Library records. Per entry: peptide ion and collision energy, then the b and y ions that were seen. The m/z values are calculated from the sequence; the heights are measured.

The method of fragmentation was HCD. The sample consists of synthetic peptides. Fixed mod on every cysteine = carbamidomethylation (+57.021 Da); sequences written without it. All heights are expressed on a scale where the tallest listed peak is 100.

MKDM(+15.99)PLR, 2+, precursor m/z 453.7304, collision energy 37
175.12 100 y1, 260.14 15 b2, 385.26 61 y3,
388.21 18 y6^2+, 532.29 46 y4, 647.32 58 y5

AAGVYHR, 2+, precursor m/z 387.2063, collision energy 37
143.08 36 b2, 175.12 100 y1, 200.10 21 b3,
312.18 26 y2, 475.24 66 y3, 631.33 63 y5,
702.37 10 y6

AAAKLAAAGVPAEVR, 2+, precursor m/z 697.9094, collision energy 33
143.08 10 b2, 175.12 10 y1, 214.12 8 b3,
274.19 20 y2, 342.21 17 b4, 403.23 1 y3,
455.30 42 b5, 474.27 1 y4, 526.33 21 b6,
571.32 28 y5, 591.35 10 y12^2+, 597.37 9 b7,
626.87 3 y13^2+, 662.39 1 y14^2+, 668.41 6 b8,
670.39 6 y6, 725.43 2 b9, 727.41 42 y7,
798.45 46 y8, 824.50 5 b10, 869.48 61 y9,
940.52 100 y10, 1053.61 59 y11, 1121.63 1 b13,
1181.70 3 y12, 1252.74 1 y13